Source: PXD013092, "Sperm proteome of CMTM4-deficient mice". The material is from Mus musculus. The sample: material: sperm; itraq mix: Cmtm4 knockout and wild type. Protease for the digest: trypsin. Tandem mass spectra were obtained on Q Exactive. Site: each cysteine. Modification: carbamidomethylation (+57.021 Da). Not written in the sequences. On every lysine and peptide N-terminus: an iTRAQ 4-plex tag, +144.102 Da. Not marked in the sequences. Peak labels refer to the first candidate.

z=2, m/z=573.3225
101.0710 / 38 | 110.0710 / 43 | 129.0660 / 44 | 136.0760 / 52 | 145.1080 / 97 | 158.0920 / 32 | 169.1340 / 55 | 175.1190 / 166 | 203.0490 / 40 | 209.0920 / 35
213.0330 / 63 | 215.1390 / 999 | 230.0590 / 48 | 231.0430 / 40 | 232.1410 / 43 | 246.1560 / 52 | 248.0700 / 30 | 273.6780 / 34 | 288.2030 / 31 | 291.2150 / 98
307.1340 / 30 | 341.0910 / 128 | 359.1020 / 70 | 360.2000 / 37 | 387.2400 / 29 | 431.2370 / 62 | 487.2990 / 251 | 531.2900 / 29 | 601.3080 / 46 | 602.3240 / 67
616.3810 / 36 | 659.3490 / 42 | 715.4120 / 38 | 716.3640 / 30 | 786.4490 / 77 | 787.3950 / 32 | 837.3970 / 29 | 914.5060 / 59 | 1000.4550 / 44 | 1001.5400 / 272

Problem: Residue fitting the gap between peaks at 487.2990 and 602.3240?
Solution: The match is aspartate (D): gap 115.0250, residue mass 115.0269.

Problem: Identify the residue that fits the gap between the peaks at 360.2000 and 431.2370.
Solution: That is a gap of 71.0370, so it matches alanine (A) (residue mass 71.0371).

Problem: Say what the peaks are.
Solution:
y1+: 175.12
y2+: 288.20
y5+: 487.30
y6+: 602.32
y7+: 715.41
y8+: 786.45
y9+: 914.51
b1+: 232.14
b2+: 360.20
b3+: 431.24
b5+: 659.35
b6+: 716.36
y1-NH3+: 158.09
imm Q: 101.07
cleaved tag: 145.11

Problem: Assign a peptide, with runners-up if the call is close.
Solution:
- SQALDGAAIR (99%)